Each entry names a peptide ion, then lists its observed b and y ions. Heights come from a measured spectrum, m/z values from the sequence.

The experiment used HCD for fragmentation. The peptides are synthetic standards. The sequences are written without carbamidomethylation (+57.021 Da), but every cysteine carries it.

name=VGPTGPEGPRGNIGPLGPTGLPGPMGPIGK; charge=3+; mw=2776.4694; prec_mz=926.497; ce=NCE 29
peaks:
147.113 / 1 y1
157.097 / 1 b2
204.134 / 6 y2
254.150 / 1 b3
355.198 / 1 b4
412.219 / 4 b5
414.271 / 6 y4
427.234 / 9 y9²⁺
471.293 / 8 y5
560.281 / 2 b12²⁺
611.337 / 9 y13²⁺
616.823 / 2 b13²⁺
638.314 / 2 b7
639.847 / 5 y14²⁺
645.333 / 7 b14²⁺
693.860 / 5 b15²⁺
695.336 / 1 b8
699.386 / 7 y7
744.916 / 7 y16²⁺
750.402 / 5 b16²⁺
756.407 / 8 y8
773.427 / 4 y17²⁺
778.913 / 9 b17²⁺
827.439 / 1 b18²⁺
853.460 / 100 y9
877.963 / 1 b19²⁺
906.474 / 4 b20²⁺
948.490 / 2 b10
963.016 / 5 b21²⁺
966.544 / 4 y10
1023.566 / 9 y11
1042.078 / 2 y22²⁺
1070.588 / 5 y23²⁺
1119.554 / 3 b12
1124.613 / 4 y12
1183.636 / 10 y25²⁺
1212.147 / 10 y26²⁺
1221.666 / 21 y13
1232.638 / 6 b13
1262.671 / 3 y27²⁺
1278.688 / 18 y14
1289.660 / 14 b14
1391.771 / 2 y15
1488.824 / 2 y16
1499.797 / 8 b16
1545.846 / 1 y17
1556.818 / 10 b17
1925.024 / 1 b21
//

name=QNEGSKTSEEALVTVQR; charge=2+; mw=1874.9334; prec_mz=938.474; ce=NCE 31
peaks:
175.119 / 12 y1
303.178 / 8 y2
402.246 / 9 y3
503.294 / 46 y4
602.362 / 26 y5
680.875 / 13 y12²⁺
715.446 / 9 y6
786.483 / 29 y7
817.423 / 30 y15²⁺
874.445 / 58 y16²⁺
915.526 / 15 y8
1044.568 / 15 y9
1131.600 / 57 y10
1232.648 / 100 y11
1360.743 / 15 y12
1504.797 / 9 y14
//

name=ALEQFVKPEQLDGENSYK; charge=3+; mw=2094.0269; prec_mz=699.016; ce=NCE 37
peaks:
147.113 / 30 y1
185.128 / 98 b2
199.108 / 14 y3²⁺
310.176 / 28 y2
314.171 / 16 b3
397.208 / 22 y3
442.230 / 8 b4
511.251 / 34 y4
589.298 / 7 b5
640.294 / 29 y5
697.315 / 74 y6
699.867 / 2 b12²⁺
704.341 / 33 y12²⁺
753.875 / 3 y13²⁺
812.342 / 60 y7
827.410 / 4 y14²⁺
925.426 / 33 y8
955.960 / 4 y16²⁺
1053.485 / 16 y9
1182.527 / 11 y10
1279.580 / 100 y11
1407.675 / 12 y12
//

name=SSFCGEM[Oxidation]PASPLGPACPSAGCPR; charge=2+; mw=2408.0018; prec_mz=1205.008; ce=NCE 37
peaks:
175.119 / 7 y1
272.172 / 19 y2
432.202 / 5 y3
489.224 / 12 y4
560.261 / 9 y5
744.346 / 65 y7
904.376 / 21 y8
975.414 / 6 y9
1072.466 / 34 y10
1129.488 / 59 y11
1242.572 / 10 y12
1339.625 / 100 y13
1426.657 / 35 y14
1594.746 / 53 y16
//

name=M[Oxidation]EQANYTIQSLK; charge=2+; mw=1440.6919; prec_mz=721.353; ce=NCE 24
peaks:
147.113 / 45 y1
260.197 / 22 y2
277.085 / 79 b2
347.229 / 71 y3
405.144 / 75 b3
475.287 / 67 y4
476.181 / 62 b4
583.314 / 27 y10²⁺
588.372 / 27 y5
590.224 / 24 b5
753.287 / 16 b6
852.483 / 58 y7
966.525 / 81 y8
1037.563 / 100 y9
1165.621 / 77 y10
//

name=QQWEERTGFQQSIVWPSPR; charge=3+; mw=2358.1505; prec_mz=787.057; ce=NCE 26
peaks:
175.119 / 3 y1
228.632 / 2 y4²⁺
257.124 / 25 b2
272.172 / 6 y2
321.672 / 9 y5²⁺
359.204 / 4 y3
443.204 / 3 b3
456.257 / 88 y4
581.767 / 5 b9²⁺
642.336 / 83 y5
645.797 / 4 b10²⁺
741.404 / 86 y6
753.342 / 9 b12²⁺
809.884 / 5 b13²⁺
829.942 / 19 y14²⁺
854.488 / 24 y7
859.418 / 4 b14²⁺
894.463 / 18 y15²⁺
941.520 / 44 y8
952.458 / 4 b15²⁺
958.984 / 28 y16²⁺
1000.984 / 3 b16²⁺
1044.500 / 6 b17²⁺
1052.024 / 100 y17²⁺
1069.579 / 18 y9
1116.053 / 6 y18²⁺
1162.528 / 5 b9
1290.586 / 4 b10
//

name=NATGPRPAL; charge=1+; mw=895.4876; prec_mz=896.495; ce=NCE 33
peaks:
186.087 / 13 b2
300.192 / 70 y3
553.346 / 18 y5
597.310 / 100 b6
610.367 / 25 y6
765.400 / 23 b8
//

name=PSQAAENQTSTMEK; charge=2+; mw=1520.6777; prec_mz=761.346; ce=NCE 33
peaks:
147.113 / 22 y1
185.092 / 43 b2
276.155 / 16 y2
313.151 / 59 b3
384.188 / 58 b4
407.196 / 23 y3
508.244 / 23 y4
595.276 / 46 y5
696.323 / 47 y6
824.382 / 30 y7
927.417 / 34 b9
938.425 / 76 y8
1067.467 / 68 y9
1138.505 / 100 y10
1209.542 / 90 y11
1424.632 / 40 y13
//

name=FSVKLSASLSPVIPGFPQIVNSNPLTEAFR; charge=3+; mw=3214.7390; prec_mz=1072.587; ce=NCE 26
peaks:
175.119 / 15 y1
235.108 / 5 b2
322.187 / 8 y2
393.224 / 12 y3
510.790 / 7 b10²⁺
522.267 / 5 y4
559.316 / 14 b11²⁺
575.355 / 6 b5
608.850 / 12 b12²⁺
623.315 / 8 y5
624.323 / 5 y11²⁺
665.392 / 11 b13²⁺
733.424 / 12 b7
742.430 / 6 b15²⁺
793.420 / 40 y14²⁺
815.964 / 6 b16²⁺
820.456 / 5 b8
833.452 / 36 y7
933.540 / 18 b9
943.992 / 80 y17²⁺
947.495 / 18 y8
1000.534 / 7 y18²⁺
1020.572 / 45 b10
1034.526 / 33 y9
1148.569 / 29 y10
1216.694 / 35 b12
1247.638 / 30 y11
1329.778 / 100 b13
1360.722 / 11 y12
1585.833 / 26 y14
1630.920 / 24 b16
1886.976 / 11 y17
//

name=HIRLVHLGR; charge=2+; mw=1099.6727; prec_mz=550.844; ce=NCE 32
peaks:
175.119 / 100 y1
232.140 / 15 y2
251.150 / 52 b2
345.224 / 15 y3
378.735 / 62 b6²⁺
407.251 / 19 b3
425.772 / 25 y7²⁺
435.277 / 20 b7²⁺
463.788 / 22 b8²⁺
482.314 / 32 y8²⁺
520.335 / 9 b4
581.352 / 22 y5
619.404 / 19 b5
694.436 / 47 y6
756.463 / 35 b6
850.537 / 5 y7
869.547 / 7 b7
926.568 / 42 b8
//

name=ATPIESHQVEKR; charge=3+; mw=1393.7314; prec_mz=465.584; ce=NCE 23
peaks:
152.111 / 1 y2²⁺
173.092 / 19 b2
175.119 / 1 y1
270.145 / 1 b3
303.214 / 3 y2
330.195 / 1 y5²⁺
383.229 / 1 b4
398.725 / 1 y6²⁺
432.257 / 1 y3
442.241 / 6 y7²⁺
506.762 / 9 y8²⁺
531.325 / 1 y4
563.304 / 6 y9²⁺
611.831 / 100 y10²⁺
659.383 / 1 y5
662.354 / 1 y11²⁺
796.442 / 1 y6
883.474 / 1 y7
1012.517 / 1 y8
//

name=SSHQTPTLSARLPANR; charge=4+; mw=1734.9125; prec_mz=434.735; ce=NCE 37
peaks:
175.071 / 2 b2
175.119 / 30 y1
229.130 / 2 y4²⁺
289.162 / 1 y2
312.130 / 12 b3
319.648 / 4 b6²⁺
360.199 / 6 y3
399.235 / 17 y11³⁺
399.241 / 17 y7²⁺
442.757 / 100 y8²⁺
457.252 / 38 y4
499.299 / 60 y9²⁺
521.274 / 2 b15³⁺
521.290 / 2 y14³⁺
541.237 / 19 b5
549.823 / 34 y10²⁺
570.336 / 19 y5
598.349 / 18 y11²⁺
//

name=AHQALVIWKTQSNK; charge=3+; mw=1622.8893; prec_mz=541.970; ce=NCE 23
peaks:
147.113 / 6 y1
209.103 / 59 b2
337.162 / 9 b3
348.188 / 2 y3
353.198 / 4 y6²⁺
367.221 / 2 b7²⁺
408.199 / 5 b4
446.238 / 11 y7²⁺
476.246 / 2 y4
502.780 / 10 y8²⁺
521.283 / 12 b5
524.309 / 1 b9²⁺
552.314 / 3 y9²⁺
577.294 / 19 y5
608.856 / 6 y10²⁺
620.352 / 25 b6
644.375 / 30 y11²⁺
705.389 / 12 y6
708.404 / 100 y12²⁺
733.436 / 17 b7
776.933 / 1 y13²⁺
891.468 / 15 y7
919.515 / 5 b8
1004.552 / 5 y8
//

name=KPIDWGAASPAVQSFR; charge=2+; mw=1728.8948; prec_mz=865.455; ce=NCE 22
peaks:
175.119 / 17 y1
339.239 / 18 b3
454.266 / 100 b4
640.345 / 40 b5
697.367 / 16 b6
752.881 / 17 y14²⁺
768.404 / 35 b7
801.407 / 71 y15²⁺
804.436 / 66 y7
839.441 / 45 b8
891.468 / 58 y8
926.473 / 43 b9
962.505 / 37 y9
1033.542 / 15 y10
1090.564 / 58 y11
1276.643 / 84 y12
1391.670 / 32 y13
1504.754 / 27 y14
//